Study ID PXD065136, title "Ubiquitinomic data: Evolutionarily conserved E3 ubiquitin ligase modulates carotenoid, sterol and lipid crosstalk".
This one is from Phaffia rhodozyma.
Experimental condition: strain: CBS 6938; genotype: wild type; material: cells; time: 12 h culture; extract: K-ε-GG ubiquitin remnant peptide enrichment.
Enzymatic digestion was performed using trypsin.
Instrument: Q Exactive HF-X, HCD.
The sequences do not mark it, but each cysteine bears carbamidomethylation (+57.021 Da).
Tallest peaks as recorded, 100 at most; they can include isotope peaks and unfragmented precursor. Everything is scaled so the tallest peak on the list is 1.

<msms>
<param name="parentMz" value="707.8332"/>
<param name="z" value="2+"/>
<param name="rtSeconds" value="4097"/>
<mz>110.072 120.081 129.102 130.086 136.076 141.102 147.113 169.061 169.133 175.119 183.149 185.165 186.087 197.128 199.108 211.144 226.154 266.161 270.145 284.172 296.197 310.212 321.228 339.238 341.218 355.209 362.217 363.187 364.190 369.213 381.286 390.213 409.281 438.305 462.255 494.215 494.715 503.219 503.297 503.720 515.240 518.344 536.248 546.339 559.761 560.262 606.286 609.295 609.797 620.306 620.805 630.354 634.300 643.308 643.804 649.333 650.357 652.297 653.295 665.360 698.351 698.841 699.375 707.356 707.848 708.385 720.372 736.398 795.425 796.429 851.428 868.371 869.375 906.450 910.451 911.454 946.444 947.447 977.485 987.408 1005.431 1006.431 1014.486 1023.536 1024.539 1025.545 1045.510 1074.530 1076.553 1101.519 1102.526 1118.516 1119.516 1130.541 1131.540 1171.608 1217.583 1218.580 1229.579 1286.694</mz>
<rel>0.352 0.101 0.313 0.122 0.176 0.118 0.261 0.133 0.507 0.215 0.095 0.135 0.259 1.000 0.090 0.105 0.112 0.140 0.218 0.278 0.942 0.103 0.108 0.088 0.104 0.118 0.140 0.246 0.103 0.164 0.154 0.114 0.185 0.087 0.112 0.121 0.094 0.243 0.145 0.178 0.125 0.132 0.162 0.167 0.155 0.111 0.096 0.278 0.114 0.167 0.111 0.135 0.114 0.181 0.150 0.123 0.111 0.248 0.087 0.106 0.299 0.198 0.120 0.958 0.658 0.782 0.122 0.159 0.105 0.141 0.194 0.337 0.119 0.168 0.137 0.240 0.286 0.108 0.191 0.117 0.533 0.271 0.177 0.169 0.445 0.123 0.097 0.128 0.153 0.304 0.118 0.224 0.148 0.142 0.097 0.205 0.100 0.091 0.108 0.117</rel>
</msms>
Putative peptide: GQQSYDATEIFR
Chance of being right: 90%
PTMs: none | Error: -0.4 ppm | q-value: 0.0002 | Taxon: Phaffia rhodozyma | Residues whose order the peaks leave open: G1-Q2, T8-F11
Annotated peaks:
120.081	imm F
136.076	imm Y
169.061	b2-NH3
175.119	y1
186.087	b2
606.286	y10-H2O++
665.360	y5
736.398	y6
851.428	y7
1014.486	y8
1101.519	y9
1102.526	y9 isotope
1229.579	y10
Further peaks fit a co-eluting peptide: KPIVAWAIGTCAK (2+, m/z 707.90): y1 147.113, b2 226.154, b3 339.238, b4 438.305, y5 536.248, y6 649.333, y7 720.372, y8 906.450, y9 977.485, y10 1076.553, y12 1286.694